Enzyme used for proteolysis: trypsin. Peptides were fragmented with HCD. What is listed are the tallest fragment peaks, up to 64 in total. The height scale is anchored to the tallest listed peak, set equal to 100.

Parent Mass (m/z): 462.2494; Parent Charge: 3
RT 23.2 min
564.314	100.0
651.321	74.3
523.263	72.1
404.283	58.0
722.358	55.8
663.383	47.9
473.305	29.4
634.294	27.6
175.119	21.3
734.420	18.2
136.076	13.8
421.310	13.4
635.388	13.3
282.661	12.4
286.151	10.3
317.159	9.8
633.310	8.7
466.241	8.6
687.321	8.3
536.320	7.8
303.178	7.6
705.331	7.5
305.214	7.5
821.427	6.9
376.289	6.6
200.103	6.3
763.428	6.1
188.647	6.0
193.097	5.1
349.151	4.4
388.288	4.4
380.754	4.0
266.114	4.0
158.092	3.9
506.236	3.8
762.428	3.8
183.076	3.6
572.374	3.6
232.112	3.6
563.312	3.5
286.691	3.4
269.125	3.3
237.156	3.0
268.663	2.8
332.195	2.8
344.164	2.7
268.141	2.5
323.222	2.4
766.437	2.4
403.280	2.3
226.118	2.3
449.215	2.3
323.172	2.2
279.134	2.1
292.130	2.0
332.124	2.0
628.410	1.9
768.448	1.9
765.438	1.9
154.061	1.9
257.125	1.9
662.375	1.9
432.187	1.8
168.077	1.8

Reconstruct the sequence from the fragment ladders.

Given a precursor m/z of 462.2494 and a charge of 3+, the neutral mass equals 1383.726 Da.

For the y series, read from the C-terminus and start from water plus a proton (19.018):
y1 175.119: +156.101 = R
y2 303.178: +128.059 = Q
y3 466.241: +163.063 = Y
y4 523.263: +57.022 = G
y5 651.321: +128.058 = Q
y6 722.358: +71.037 = A
y7 821.427: +99.069 = V
Mass difference, last y ion to MH+: 563.31 = possibly C(+57.02) + V, or M + Q, after taking off the terminal +304.21 (order not shown)

We read the b series from the N-terminus, starting from a proton (1.007):
b1 404.283: +403.276 = V with the terminal +304.21
b2 564.314: +160.031 = C(+57.02)
b3 663.383: +99.069 = V
b4 734.420: +71.037 = A

The peptide comes out as [TMTpro]-VC[Carbamidomethyl]VAQGYQR, calculated mass 1383.725 Da.

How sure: 99%
Annotation:
y1 175.119
y2 303.178
y3 466.241
y4 523.263
y5 651.321
y6 722.358
y7 821.427
b1 404.283
b2 564.314
b3 663.383
b4 734.420
y1-NH3 158.092
y2-NH3 286.151
y3-NH3 449.215
y4-NH3 506.236
y5-NH3 634.294
y6-NH3 705.331
a1 376.289
a2 536.320
a3 635.388
int AQ 200.103
int AQG 257.125
int YQ 292.130
int QGY 349.151
immonium Y 136.076
whole tag 305.214